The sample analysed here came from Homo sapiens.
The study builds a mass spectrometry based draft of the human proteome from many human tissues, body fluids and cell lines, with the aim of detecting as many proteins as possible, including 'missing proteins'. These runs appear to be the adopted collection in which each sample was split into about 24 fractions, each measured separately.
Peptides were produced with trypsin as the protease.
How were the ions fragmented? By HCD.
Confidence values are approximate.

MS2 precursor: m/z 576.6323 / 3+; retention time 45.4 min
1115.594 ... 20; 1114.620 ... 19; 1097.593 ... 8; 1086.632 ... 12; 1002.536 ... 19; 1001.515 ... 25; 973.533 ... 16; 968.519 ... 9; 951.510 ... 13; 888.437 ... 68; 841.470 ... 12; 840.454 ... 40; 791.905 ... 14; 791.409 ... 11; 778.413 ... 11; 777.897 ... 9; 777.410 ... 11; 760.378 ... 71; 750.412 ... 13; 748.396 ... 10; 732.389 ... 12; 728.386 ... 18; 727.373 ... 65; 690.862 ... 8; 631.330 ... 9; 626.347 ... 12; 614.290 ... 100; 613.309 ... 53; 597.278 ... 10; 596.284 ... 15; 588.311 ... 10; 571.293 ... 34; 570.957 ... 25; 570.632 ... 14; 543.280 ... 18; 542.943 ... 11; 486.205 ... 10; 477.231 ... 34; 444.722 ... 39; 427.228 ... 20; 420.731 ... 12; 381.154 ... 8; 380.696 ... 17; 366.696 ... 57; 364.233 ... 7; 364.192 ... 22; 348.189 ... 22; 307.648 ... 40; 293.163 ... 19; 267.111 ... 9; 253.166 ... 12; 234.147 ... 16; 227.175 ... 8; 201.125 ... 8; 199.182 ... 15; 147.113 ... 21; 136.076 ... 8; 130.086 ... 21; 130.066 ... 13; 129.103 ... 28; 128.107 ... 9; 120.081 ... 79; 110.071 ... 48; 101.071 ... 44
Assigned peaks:
147.11 → y1 +K
234.15 → y2 +S
348.19 → y3 +N
477.23 → y4 +E
614.29 → y5 +H
307.65 → y5 2+
727.37 → y6 +L
364.19 → y6 2+
840.45 → y7 +L
420.73 → y7 2+
968.52 → y8 +Q
1115.59 → y9 +F
427.23 → b3 +(+42.01)-LRD
613.31 → b4 +W
760.38 → b5 +F
380.70 → b5 2+
888.44 → b6 +Q
444.72 → b6 2+
1001.52 → b7 +L
1114.62 → b8 +L
626.35 → b9 2+ +H
690.86 → b10 2+ +E
791.41 → b12 2+ +NS
129.10 → y1-H2O
130.09 → y1-NH3
777.90 → y12-H2O 2+
596.28 → b4-NH3
1097.59 → b8-NH3
128.11 → a1
732.39 → a5
570.63 → prec-H2O 3+
570.96 → prec-NH3 3+
199.18 → int. LL-CO
227.18 → int. LL
267.11 → int. HE
364.23 → int. LLH
381.15 → int. HEN
101.07 → imm. Q
110.07 → imm. H
120.08 → imm. F
571.29 → prec-NH3 3+ 13C
791.91 → b12 2+ 13C
Rank 1: (+42.01)-LRDWFQLLHENSK
Match probability: 99%
Molecular formula: C79H118N22O22; Bonds covered: 10 of 12; From protein: Testican-2 (SPOCK2, Q92563); Protein positions: 211-223